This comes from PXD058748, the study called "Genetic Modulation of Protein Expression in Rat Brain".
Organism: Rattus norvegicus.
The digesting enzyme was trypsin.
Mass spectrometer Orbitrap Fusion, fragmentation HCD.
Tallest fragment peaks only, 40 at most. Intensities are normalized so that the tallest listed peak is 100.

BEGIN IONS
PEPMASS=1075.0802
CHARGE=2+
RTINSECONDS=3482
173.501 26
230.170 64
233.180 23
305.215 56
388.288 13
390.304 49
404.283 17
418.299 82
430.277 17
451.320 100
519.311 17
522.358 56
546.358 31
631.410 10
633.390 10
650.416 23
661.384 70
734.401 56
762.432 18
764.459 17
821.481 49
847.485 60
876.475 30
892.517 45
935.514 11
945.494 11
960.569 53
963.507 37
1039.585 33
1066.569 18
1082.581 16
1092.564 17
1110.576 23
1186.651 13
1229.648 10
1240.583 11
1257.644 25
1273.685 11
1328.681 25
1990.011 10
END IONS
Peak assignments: 451.320 -> y1, 522.358 -> y2, 650.416 -> y3, 764.459 -> y4, 821.481 -> y5, 892.517 -> y6, 1039.585 -> y7, 1186.651 -> y8, 1273.685 -> y9, 418.299 -> b1, 546.358 -> b2, 661.384 -> b3, 762.432 -> b4, 876.475 -> b5, 963.507 -> b6, 1110.576 -> b7, 1257.644 -> b8, 1328.681 -> b9, 945.494 -> b6-H2O, 1092.564 -> b7-H2O, 390.304 -> a1, 633.390 -> a3, 935.514 -> a6, 1082.581 -> a7, 1229.648 -> a8, 1066.569 -> precursor-NH3++, 305.215 -> tag ion
Putative peptide: (tmtpro)-LQDTNSFFAGNQAK(tmtpro)
Conf.: 99%
PTMs: a TMTpro tag on the N-terminus and a TMTpro tag on K14
Precursor mass error: -0.1 ppm
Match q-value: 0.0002
Protein's organism: Rattus norvegicus
Order not shown by the fragments: none